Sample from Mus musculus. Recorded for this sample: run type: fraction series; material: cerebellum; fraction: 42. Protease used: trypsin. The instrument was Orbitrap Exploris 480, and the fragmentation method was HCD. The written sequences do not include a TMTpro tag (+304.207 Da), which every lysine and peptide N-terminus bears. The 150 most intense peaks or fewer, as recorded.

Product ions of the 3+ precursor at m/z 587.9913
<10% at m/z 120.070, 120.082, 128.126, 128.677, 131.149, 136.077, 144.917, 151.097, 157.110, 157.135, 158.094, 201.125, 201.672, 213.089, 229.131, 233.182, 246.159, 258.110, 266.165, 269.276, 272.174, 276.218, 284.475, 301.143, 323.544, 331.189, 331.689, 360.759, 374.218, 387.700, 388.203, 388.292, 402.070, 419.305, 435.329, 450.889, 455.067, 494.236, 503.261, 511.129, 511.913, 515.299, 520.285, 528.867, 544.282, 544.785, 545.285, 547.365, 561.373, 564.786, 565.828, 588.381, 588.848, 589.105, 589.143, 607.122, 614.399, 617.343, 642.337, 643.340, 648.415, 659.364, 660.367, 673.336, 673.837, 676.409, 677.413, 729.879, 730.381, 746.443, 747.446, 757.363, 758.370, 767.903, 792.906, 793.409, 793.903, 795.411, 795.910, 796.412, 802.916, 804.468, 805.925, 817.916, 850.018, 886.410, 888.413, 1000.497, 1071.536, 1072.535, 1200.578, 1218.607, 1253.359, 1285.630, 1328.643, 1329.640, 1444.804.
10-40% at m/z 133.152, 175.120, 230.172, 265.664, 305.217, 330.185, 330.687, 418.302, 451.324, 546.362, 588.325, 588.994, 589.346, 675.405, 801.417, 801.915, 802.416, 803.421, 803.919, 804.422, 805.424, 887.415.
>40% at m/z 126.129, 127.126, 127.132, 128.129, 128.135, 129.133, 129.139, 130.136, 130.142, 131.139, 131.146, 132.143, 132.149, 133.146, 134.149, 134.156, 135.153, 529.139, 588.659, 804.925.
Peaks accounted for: {"175.120": "y1", "246.159": "y2", "374.218": "y3", "265.664": "y4²⁺", "659.364": "y5", "330.185": "y5²⁺", "387.700": "y6²⁺", "544.282": "y9²⁺", "418.302": "b1", "546.362": "b2", "675.405": "b3", "746.443": "b4", "157.110": "y1-H2O", "158.094": "y1-NH3", "229.131": "y2-NH3", "642.337": "y5-NH3", "757.363": "y6-NH3", "886.410": "y7-NH3", "305.217": "tag ion", "126.129": "reporter ion", "127.126": "reporter ion", "127.132": "reporter ion", "128.126": "reporter ion", "128.129": "reporter ion", "128.135": "reporter ion", "129.133": "reporter ion", "129.139": "reporter ion", "130.136": "reporter ion", "130.142": "reporter ion", "131.139": "reporter ion", "131.146": "reporter ion", "131.149": "reporter ion", "132.143": "reporter ion", "132.149": "reporter ion", "133.146": "reporter ion", "133.152": "reporter ion", "134.149": "reporter ion", "134.156": "reporter ion", "135.153": "reporter ion", "266.165": "y4²⁺ M+1", "419.305": "b1 M+1", "544.785": "y9²⁺ M+1", "547.365": "b2 M+1", "660.367": "y5 M+1", "676.409": "b3 M+1", "677.413": "b3 M+2"}
Candidate: LQEALEDERQAR (99%)
Mods: only the fixed ones | Chemical formula: C67[13C]7H125N21[15N]2O26 | Monoisotopic mass: 1760.9342 Da | Mass error: +10.2 ppm | Organism: Mus musculus | Measured neutral mass: 1760.952 Da | Residues whose order the peaks leave open: L5-E6